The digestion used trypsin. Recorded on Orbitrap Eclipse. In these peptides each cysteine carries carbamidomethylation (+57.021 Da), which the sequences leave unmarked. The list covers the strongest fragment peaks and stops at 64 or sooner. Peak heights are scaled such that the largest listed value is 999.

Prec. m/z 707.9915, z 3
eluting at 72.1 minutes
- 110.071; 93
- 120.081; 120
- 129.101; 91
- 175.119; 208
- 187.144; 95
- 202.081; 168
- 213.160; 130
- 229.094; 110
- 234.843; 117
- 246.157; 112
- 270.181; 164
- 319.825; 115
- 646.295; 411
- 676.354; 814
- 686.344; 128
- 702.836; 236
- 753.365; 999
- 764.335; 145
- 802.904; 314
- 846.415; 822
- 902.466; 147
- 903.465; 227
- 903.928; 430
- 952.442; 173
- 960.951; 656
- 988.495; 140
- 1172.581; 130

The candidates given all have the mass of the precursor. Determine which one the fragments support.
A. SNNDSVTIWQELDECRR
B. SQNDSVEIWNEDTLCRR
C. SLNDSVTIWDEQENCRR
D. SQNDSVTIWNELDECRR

SNNDSVTIWQELDECRR, option A.

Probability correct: 0.99
Identified fragments:
175.119 y1
202.081 b2
229.094 NN internal
646.295 y9^2+
702.836 y10^2+
753.365 y11^2+
802.904 y12^2+
846.415 y13^2+
903.928 y14^2+
952.442 y15-NH3^2+
960.951 y15^2+